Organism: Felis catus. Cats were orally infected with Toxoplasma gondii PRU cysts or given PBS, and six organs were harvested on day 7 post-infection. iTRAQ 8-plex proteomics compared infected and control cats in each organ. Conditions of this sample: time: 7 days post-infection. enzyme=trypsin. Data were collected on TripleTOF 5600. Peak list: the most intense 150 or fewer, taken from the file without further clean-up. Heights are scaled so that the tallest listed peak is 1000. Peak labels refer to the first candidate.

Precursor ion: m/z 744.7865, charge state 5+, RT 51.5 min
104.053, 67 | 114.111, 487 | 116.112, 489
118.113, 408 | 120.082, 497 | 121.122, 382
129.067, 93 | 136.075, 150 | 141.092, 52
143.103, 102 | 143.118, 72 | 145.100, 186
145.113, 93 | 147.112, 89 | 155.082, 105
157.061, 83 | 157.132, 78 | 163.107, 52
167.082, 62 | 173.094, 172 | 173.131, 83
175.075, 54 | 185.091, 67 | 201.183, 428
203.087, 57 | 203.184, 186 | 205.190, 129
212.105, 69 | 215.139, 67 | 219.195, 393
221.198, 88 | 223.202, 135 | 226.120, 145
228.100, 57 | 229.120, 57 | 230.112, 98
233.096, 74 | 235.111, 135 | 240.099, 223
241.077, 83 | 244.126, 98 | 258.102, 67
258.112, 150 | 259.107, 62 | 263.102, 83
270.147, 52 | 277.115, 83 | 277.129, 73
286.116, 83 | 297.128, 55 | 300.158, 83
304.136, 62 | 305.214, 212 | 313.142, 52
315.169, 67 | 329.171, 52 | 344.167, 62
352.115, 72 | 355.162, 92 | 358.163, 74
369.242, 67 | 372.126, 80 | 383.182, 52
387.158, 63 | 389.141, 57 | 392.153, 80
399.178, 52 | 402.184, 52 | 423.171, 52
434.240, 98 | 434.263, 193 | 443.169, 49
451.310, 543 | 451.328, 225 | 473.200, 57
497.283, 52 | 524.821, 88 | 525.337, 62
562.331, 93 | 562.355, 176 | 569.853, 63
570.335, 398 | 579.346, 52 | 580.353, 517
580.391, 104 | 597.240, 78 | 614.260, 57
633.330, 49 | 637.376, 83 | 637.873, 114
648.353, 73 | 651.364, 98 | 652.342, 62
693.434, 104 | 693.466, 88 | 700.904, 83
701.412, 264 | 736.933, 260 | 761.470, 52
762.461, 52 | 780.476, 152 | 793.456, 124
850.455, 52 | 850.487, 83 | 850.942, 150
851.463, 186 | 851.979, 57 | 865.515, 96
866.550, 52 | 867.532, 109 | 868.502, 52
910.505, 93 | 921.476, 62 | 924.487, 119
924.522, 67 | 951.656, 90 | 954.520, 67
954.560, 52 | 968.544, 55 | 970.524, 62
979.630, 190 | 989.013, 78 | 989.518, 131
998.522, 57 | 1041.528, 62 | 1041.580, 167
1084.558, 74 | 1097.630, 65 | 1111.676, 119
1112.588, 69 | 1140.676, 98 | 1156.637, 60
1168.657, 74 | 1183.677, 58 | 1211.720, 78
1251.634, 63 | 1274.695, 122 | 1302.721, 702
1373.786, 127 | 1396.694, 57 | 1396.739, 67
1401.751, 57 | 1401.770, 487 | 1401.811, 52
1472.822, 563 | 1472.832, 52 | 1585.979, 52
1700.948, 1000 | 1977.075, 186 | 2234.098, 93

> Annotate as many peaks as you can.
451.310 y1, 580.353 y2, 693.434 y3, 780.476 y4, 954.520 y6, 1041.580 y7, 1112.588 y8, 434.263 b1, 866.550 b2, 979.630 b3, 570.335 b4++, 1302.721 b5, 1401.811 b6, 701.412 b6++, 1472.822 b7, 736.933 b7++, 793.456 b8++, 1700.948 b9, 924.522 b10++, 1977.075 b11, 989.013 b11++, 562.355 y2-H2O, 762.461 y4-H2O, 850.487 y5-NH3, 951.656 a3, 230.112 int. AAS, 259.107 int. FE-H2O, 263.102 int. DF, 277.115 int. FE, 423.171 int. C(+57.02)YV, 104.053 imm(M), 136.075 imm(Y), 305.214 tag ion, 114.111 tag reporter, 116.112 tag reporter, 118.113 tag reporter, 121.122 tag reporter, 989.518 b11++ isotope

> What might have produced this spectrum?
(+304.21)-EK(+304.21)LC(+57.02)YVALDFEQEMATAASSSSLEK(+304.21) (99%)

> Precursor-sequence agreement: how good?
The calculated m/z comes out at 744.7913, for an error of -6.5 ppm.

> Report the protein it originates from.
Actin, cytoplasmic 1 (ACTB, A0ABI7WIJ4), residues 214 to 238 (shared; other genes: 2).